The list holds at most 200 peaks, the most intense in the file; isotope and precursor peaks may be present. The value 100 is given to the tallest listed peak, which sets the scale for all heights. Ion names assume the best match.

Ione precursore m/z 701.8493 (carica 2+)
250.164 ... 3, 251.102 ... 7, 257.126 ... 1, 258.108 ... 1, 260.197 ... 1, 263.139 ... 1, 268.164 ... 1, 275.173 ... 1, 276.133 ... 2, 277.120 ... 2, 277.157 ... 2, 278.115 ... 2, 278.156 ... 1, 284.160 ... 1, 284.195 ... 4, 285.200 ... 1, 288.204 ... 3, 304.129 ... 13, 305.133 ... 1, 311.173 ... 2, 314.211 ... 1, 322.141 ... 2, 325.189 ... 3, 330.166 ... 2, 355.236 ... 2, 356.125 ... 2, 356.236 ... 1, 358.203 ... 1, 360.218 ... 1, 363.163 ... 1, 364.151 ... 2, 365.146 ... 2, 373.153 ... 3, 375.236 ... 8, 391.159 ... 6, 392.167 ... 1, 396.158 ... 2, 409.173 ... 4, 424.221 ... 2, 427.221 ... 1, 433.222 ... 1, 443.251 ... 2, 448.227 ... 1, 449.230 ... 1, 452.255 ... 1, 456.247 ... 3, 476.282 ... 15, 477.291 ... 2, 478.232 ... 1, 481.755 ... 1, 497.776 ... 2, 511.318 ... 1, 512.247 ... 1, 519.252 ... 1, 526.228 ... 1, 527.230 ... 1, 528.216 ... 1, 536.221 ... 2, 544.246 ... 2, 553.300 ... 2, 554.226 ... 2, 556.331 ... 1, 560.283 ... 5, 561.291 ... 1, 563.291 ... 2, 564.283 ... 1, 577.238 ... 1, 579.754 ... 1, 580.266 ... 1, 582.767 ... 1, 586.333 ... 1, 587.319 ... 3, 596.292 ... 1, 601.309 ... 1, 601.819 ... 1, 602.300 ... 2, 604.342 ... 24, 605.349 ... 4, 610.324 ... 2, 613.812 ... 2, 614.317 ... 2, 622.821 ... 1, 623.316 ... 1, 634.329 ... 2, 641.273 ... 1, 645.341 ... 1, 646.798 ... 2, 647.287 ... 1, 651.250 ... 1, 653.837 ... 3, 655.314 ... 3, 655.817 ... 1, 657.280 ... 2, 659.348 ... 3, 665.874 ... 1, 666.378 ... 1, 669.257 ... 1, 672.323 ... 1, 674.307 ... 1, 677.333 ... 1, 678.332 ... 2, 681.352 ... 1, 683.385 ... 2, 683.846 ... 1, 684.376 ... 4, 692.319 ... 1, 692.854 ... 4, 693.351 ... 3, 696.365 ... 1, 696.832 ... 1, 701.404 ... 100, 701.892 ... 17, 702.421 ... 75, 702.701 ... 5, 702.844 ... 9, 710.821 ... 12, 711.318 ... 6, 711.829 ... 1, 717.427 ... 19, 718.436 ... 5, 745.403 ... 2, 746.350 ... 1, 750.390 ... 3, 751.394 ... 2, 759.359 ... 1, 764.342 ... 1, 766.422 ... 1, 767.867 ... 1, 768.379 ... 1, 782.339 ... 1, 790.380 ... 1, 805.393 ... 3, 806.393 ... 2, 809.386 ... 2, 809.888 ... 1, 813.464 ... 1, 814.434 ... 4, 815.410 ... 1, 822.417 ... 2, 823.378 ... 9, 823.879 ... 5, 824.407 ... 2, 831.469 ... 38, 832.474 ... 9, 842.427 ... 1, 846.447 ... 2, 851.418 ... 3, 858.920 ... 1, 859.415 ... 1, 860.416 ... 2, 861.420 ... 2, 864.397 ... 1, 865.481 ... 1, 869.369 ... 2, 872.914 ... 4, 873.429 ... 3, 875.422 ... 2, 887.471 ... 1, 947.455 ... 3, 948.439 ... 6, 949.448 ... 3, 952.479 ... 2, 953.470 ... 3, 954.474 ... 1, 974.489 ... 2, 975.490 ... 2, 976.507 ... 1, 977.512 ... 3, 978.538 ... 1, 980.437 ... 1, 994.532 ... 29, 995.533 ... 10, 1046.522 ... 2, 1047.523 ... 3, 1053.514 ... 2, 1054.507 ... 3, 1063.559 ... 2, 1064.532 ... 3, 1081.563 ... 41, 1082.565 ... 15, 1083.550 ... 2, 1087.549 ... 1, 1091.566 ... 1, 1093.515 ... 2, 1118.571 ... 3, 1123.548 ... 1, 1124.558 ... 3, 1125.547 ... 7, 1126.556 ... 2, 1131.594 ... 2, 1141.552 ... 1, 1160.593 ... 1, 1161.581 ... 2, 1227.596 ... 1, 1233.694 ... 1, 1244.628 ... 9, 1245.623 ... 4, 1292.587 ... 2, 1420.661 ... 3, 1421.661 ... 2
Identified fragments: 288.204 [y2 +LR], 375.236 [y3 +S], 476.282 [y4 +T], 604.342 [y5 +Q], 717.427 [y6 +L], 831.469 [y7 +N], 994.532 [y8 +Y], 497.776 [y8²⁺], 1081.563 [y9 +S], 1244.628 [y10 +Y], 622.821 [y10²⁺], 322.141 [b3 +GTY], 409.173 [b4 +S], 586.333 [y5-H2O], 587.319 [y5-NH3], 813.464 [y7-H2O], 977.512 [y8-NH3], 1063.559 [y9-H2O], 1064.532 [y9-NH3], 1227.596 [y10-NH3], 613.812 [y10-H2O²⁺], 304.129 [b3-H2O], 391.159 [b4-H2O], 554.226 [b5-H2O], 669.257 [b6-NH3], 782.339 [b7-NH3], 692.854 [prec-H2O²⁺], 251.102 [int. YS], 278.115 [int. YN], 365.146 [int. SYN], 478.232 [int. SYNL], 305.133 [b3-H2O isotope], 477.291 [y4 isotope], 605.349 [y5 isotope], 614.317 [y10-H2O²⁺ isotope], 693.351 [prec-H2O²⁺ isotope], 718.436 [y6 isotope], 832.474 [y7 isotope], 995.533 [y8 isotope], 1082.565 [y9 isotope], 1245.623 [y10 isotope]
Top candidate: GTYSYNLQTSLR
ID confidence: 99%
Close rivals: none
PTMs: none
Precursor error: -3.4 ppm
Species: Myxococcus xanthus
Observed mass: 1401.684 Da
Order taken from the database: G1-T2, L11-R12

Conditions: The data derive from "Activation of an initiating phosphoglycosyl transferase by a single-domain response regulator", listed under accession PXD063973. The sample material stems from Myxococcus xanthus DK 1622. Experimental condition: strain: DK1622 background; material: cells. The proteins were cleaved with trypsin. The measurements used Orbitrap Exploris 480 as the mass spectrometer and HCD for fragmentation.